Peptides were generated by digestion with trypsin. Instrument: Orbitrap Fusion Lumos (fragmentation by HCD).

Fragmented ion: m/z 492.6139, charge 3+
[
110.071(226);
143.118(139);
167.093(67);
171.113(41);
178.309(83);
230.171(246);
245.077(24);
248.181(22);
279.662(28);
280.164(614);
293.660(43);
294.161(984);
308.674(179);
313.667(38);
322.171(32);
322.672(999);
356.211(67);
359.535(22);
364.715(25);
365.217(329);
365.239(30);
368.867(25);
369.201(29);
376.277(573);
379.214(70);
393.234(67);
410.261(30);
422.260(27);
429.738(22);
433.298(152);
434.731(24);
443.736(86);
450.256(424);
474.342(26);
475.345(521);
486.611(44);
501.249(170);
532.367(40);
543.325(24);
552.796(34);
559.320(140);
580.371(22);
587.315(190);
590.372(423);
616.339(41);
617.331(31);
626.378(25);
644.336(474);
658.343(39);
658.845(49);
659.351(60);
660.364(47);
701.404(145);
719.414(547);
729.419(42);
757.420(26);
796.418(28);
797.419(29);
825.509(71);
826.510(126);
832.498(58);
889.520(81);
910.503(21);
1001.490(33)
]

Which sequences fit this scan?
[+229.1629]-YGHGIEDVK[+229.1629]
Estimated confidence: 0.99

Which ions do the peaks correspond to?
immonium H at 110.071, int. GI-28 at 143.118, int. GI at 171.113, intact tag at 230.171, int. ED at 245.077, b3^2 at 294.161, b4-18^2 at 313.667, b4^2 at 322.672, a1 at 365.239, y1 at 376.277, b5^2 at 379.214, b1 at 393.234, a2 at 422.260, b6-18^2 at 434.731, b6^2 at 443.736, b2 at 450.256, y2 at 475.345, precursor-18^3 at 486.611, b7^2 at 501.249, a3 at 559.320, b3 at 587.315, y3 at 590.372, a4 at 616.339, b4 at 644.336, y4-18 at 701.404, y4 at 719.414, b5 at 757.420, y5 at 832.498, y6 at 889.520, b7 at 1001.490

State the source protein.
GTPase ERA-like, chloroplastic (At5g66470, Q8VZ74), residues 281 to 289 (other genes whose proteins hold it: 3).